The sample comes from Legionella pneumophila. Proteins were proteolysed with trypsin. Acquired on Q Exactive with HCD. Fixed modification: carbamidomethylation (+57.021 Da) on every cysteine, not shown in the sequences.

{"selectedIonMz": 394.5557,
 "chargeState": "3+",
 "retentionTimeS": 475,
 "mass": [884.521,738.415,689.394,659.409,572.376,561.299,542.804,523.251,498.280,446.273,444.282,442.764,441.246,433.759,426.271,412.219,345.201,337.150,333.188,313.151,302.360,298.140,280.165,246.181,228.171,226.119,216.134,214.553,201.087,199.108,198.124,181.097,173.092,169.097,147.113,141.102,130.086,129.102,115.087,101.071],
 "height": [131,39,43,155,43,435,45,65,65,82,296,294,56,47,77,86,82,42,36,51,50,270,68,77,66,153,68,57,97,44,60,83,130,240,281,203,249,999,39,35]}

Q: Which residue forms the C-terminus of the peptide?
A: Lysine, K.

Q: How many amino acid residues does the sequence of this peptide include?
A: 11 residues in total.

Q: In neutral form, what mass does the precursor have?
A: The m/z less the proton mass (1.00728), all multiplied by 3, is 1180.645 Da.

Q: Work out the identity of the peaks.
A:
y1 +K: 147.11
y2 +V: 246.18
y4 +PT: 444.28
y5 +K: 572.38
y6 +S: 659.41
y8 +PQ: 884.52
y8^2: 442.76
y10^2 +AE: 542.80
b2 +PA: 169.10
b3 +E: 298.14
b5 +PQ: 523.25
y1-H2O: 129.10
y1-NH3: 130.09
y2-H2O: 228.17
y4-H2O: 426.27
y8-H2O^2: 433.76
y9-H2O^2: 498.28
a2: 141.10
int. AE-CO: 173.09
int. PT-H2O: 181.10
int. PQ-CO: 198.12
int. PT: 199.11
int. AE: 201.09
int. SK: 216.13
int. PQ: 226.12
int. PQS: 313.15
int. PQSK: 441.25
immonium Q: 101.07

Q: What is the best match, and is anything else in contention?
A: {"PAEPQSKPTVK": "high"}

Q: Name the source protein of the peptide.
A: UPF0422 protein lpg2959 (lpg2959, Q5ZRC3), residues 68 to 78.

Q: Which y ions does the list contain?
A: y1, y2, y4, y5, y6, y8 and y10.

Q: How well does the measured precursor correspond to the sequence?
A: Taking 394.5557 as the calculated m/z, the error equals +0.1 ppm.

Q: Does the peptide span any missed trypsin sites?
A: Zero.